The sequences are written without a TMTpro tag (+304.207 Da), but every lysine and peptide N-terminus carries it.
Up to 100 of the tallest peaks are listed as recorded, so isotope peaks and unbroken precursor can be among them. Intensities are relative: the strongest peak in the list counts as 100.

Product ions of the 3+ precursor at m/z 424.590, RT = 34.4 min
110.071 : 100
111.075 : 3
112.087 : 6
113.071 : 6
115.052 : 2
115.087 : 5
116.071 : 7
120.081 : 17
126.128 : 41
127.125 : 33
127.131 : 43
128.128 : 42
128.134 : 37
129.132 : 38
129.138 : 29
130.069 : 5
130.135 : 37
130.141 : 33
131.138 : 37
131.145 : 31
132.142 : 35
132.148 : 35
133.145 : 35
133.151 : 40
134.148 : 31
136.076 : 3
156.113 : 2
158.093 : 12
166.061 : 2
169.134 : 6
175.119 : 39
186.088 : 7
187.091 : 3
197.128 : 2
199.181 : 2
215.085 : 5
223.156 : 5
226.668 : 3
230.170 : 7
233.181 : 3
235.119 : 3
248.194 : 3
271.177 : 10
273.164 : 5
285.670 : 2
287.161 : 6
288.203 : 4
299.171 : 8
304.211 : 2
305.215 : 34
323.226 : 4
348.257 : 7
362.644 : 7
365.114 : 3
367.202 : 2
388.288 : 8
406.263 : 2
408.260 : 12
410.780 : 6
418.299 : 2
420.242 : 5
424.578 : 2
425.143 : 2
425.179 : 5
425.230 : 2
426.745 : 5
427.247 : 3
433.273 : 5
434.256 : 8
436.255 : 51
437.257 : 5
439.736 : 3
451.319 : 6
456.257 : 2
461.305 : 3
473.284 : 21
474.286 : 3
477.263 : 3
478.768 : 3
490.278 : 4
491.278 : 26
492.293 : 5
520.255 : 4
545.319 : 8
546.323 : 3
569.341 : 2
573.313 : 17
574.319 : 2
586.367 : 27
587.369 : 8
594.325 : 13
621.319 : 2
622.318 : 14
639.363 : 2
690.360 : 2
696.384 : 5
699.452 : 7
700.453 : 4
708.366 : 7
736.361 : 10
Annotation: y1 +R 175.119 | y2 +L 288.203 | y4 +GQ 473.284 | y5 +L 586.367 | y6 +L 699.452 | b1 +M 436.255 | b2 +H 573.313 | b2(2+) 287.161 | y1-NH3 158.093 | y2-NH3 271.177 | y4-NH3 456.257 | y5-NH3 569.341 | a1 408.260 | a2 545.319 | internal GQ 186.088 | internal LGQ 299.171 | H immonium 110.071 | R-NH3 immonium 112.087 | cleaved tag 305.215 | tag reporter 126.128 | tag reporter 127.125 | tag reporter 127.131 | tag reporter 128.128 | tag reporter 128.134 | tag reporter 129.132 | tag reporter 129.138 | tag reporter 130.135 | tag reporter 130.141 | tag reporter 131.138 | tag reporter 131.145 | tag reporter 132.142 | tag reporter 132.148 | tag reporter 133.145 | tag reporter 133.151 | tag reporter 134.148 | H immonium 13C 111.075 | b1 13C 437.257 | y4 13C 474.286 | a2 13C 546.323 | b2 13C 574.319 | y5 13C 587.369 | y6 13C 700.453
Putative peptide: MHLLGQLR [99%]
Mods: only the fixed ones
Calculated mass: 1270.7505 Da
Bonds covered: 6 of 7
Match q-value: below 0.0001
Taxon: Homo sapiens
Observed mass: 1270.748 Da
Residues the ladder does not order: G5-Q6

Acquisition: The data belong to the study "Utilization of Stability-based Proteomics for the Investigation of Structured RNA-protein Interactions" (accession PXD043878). Sample from Homo sapiens. Recorded for this sample: strain: LNCaP; material: nuclear lysate. Enzyme: trypsin. MS instrument: Orbitrap Exploris 480 | fragmentation: HCD.